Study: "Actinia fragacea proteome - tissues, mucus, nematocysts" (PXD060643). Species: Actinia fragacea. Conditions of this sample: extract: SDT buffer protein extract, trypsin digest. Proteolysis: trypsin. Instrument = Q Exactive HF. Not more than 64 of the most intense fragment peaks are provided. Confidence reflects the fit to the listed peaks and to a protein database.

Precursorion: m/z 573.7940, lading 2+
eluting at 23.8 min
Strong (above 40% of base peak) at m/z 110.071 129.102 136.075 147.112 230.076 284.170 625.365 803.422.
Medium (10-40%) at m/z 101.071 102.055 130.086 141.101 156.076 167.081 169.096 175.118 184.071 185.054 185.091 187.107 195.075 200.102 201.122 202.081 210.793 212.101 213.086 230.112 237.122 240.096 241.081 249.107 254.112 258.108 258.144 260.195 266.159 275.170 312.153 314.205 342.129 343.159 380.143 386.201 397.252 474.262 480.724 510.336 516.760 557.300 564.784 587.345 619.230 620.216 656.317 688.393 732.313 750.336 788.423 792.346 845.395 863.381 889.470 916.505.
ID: QETYDLIHK
How sure: 99%
Monoisotopic mass: 1145.5717 Da
Precursor error: +1.5 ppm
Backbone bonds with an ion: 7 of 8
From protein: Uncharacterized protein LOC116302668 (LOC116302668, A0A6P8IM20)
Annotation: {"a(1)": 101.071, "Imm-E": 102.055, "Imm-H": 110.071, "y(1)-18": 129.102, "y(1)-17": 130.086, "Imm-Y": 136.075, "y(1)": 147.112, "a(2)": 230.112, "b(2)-18": 240.096, "b(2)-17": 241.081, "b(2)": 258.108, "y(2)-18": 266.159, "y(2)": 284.170, "b(3)-17": 342.129, "internal TYD": 380.143, "y(6)-17^2": 386.201, "y(3)": 397.252, "y(4)": 510.336, "parent-18^2": 564.784, "b(5)-18": 619.230, "b(5)-17": 620.216, "y(5)": 625.365, "b(6)-18": 732.313, "b(6)": 750.336, "y(6)": 788.423, "b(7)-18": 845.395, "y(7)": 889.470}